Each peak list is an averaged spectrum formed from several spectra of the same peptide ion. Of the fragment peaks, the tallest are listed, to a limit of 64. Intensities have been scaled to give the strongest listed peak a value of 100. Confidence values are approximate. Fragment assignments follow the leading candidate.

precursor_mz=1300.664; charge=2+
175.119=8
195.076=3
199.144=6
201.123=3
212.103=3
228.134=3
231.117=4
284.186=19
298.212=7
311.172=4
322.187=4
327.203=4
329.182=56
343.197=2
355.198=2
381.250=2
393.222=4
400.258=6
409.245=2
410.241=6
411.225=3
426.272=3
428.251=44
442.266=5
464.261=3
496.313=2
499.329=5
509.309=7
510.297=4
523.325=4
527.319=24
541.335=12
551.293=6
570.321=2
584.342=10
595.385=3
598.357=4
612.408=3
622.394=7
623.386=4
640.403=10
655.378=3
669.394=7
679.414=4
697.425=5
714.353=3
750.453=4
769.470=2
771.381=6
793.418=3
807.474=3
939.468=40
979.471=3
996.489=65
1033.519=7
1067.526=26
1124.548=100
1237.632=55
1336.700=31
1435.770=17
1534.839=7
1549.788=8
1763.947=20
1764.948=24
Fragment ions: 175.12 = y1 +R, 322.19 = y2 +F, 393.22 = y3 +A, 464.26 = y4 +A, 551.29 = y5 +S, 714.35 = y6 +Y, 771.38 = y7 +G, 939.47 = y9 +PA, 996.49 = y10 +G, 1067.53 = y11 +A, 1124.55 = y12 +G, 1237.63 = y13 +L, 1336.70 = y14 +V, 1435.77 = y15 +V, 1534.84 = y16 +V, 1763.95 = y18 +TQ, 979.47 = y10-NH3, 199.14 = int(VV), 228.13 = int(QV), 298.21 = int(VVV), 311.17 = int(TQV-H2O), 327.20 = int(QVV), 329.18 = int(TQV), 426.27 = int(QVVV), 428.25 = int(TQVV), 1764.95 = y18 isotope
Top hit: M[+15.9949]MSTEIKTQVVVLGAGPAGYSAAFR
Estimated confidence: 0.95
Modifications: oxidation on M1 | Intensity explained: 72% | Backbone bonds with an ion: 16 of 24 | Stretches of unproven order: M1-K7, T8-Q9, P17-A18

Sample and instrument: Derived from Escherichia coli. Fragmentation was carried out by HCD.